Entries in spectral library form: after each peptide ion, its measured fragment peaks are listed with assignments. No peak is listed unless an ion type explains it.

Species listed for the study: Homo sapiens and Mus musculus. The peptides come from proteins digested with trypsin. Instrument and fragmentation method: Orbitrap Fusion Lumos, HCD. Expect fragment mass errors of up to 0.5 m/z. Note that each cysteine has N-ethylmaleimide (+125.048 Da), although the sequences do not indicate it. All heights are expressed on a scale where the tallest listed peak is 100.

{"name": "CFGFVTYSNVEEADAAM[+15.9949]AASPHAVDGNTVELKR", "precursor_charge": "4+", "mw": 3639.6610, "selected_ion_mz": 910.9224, "peak_list": [[175.15, 15, "y1"], [201.10, 11, "a1"], [348.15, 18, "a2"], [376.15, 23, "b2"], [433.17, 50, "b3"], [434.19, 16, "b3+i"], [545.32, 8, "y4"], [552.24, 46, "a4"], [580.22, 56, "b4"], [581.23, 20, "b4+i"], [651.31, 14, "a5"], [669.89, 16, "y12^2"], [679.34, 32, "b5"], [680.23, 14, "b5+i"], [718.48, 23, "y13^2"], [762.36, 58, "b6-H2O"], [763.29, 20, "b6-H2O+i"], [780.39, 32, "b6"], [781.34, 11, "b6+i"], [833.25, 33, "y16^2 or y24^3"], [916.51, 36, "y8"], [917.50, 15, "y8+i"], [925.43, 12, "b7-H2O"], [942.12, 53, "y18^2"], [968.77, 8, "y19-H2O^2"], [977.65, 36, "y19^2"], [1012.46, 8, "b8-H2O"], [1031.59, 23, "y9"], [1034.95, 33, "y20^2"], [1070.84, 39, "y21^2"], [1130.68, 15, "y10"], [1135.32, 44, "y22^2"], [1199.79, 100, "y23^2"], [1201.65, 22, "y11"], [1202.76, 10, "y11+i"], [1243.64, 9, "b10"], [1306.30, 10, "y25^2"], [1349.81, 14, "y26^2"], [1435.77, 26, "y13"], [1436.81, 23, "y13+i"], [1522.86, 9, "y14"]]}
Estimated probability: 99%

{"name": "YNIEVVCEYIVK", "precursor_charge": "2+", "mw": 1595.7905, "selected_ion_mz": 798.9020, "peak_list": [[129.14, 10, "y1-H2O"], [147.10, 13, "y1"], [228.16, 7, "y2-H2O"], [229.12, 9, "y2-NH3"], [246.17, 14, "y2"], [250.18, 10, "a2"], [261.16, 22, "b2-NH3"], [278.14, 100, "b2"], [342.27, 9, "y3-NH3"], [359.24, 7, "y3"], [363.19, 9, "a3"], [391.20, 16, "b3"], [492.28, 8, "a4"], [503.30, 16, "b4-NH3"], [520.30, 11, "b4"], [619.40, 7, "b5"], [651.34, 7, "y5"], [690.38, 8, "a6"], [718.37, 7, "b6"], [879.43, 24, "y6"], [880.45, 8, "y6+i"], [961.44, 7, "y7-NH3"], [978.50, 39, "y7"], [1077.59, 42, "y8"], [1078.57, 16, "y8+i"], [1206.64, 40, "y9"], [1207.68, 26, "y9+i"], [1319.69, 25, "y10"], [1320.73, 12, "y10+i"], [1433.68, 8, "y11 or b11-NH3"]]}
Estimated probability: 99%

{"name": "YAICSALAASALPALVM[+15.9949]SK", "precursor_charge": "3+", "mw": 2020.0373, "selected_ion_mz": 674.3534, "peak_list": [[207.18, 8, "a2"], [235.14, 15, "b2"], [381.25, 68, "y3"], [382.21, 12, "y3+i"], [480.21, 9, "y4"], [538.82, 15, "b10^2"], [574.40, 9, "b11^2"], [646.42, 14, "y6-H2O"], [664.46, 13, "y6"], [734.33, 16, "b6"], [761.45, 100, "y7"], [762.40, 50, "y7+i"], [847.37, 17, "b7"], [848.41, 9, "b7+i"], [874.54, 16, "y8"], [918.42, 15, "b8"], [919.42, 10, "b8+i"], [989.42, 9, "b9"], [1058.53, 11, "b10-H2O"], [1076.55, 10, "b10"]]}
Estimated probability: 99%

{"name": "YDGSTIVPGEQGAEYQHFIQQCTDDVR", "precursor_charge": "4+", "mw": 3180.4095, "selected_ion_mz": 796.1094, "peak_list": [[175.22, 36, "y1"], [257.13, 17, "y2-NH3"], [274.14, 100, "y2"], [279.05, 16, "b2"], [389.31, 14, "y3"], [605.34, 26, "y5"], [718.37, 28, "b7-H2O"], [736.37, 35, "b7"], [833.34, 47, "y6"], [834.49, 26, "y6+i"], [961.37, 27, "y7"], [962.36, 12, "y7+i"], [989.50, 18, "y15^2"], [1089.48, 39, "y8"], [1090.49, 25, "y8+i"], [1147.58, 13, "b11"], [1202.60, 41, "y9"], [1203.51, 28, "y9+i"], [1223.83, 46, "y20^2"], [1349.62, 26, "y10"], [1350.66, 19, "y10+i"]]}
Estimated probability: 99%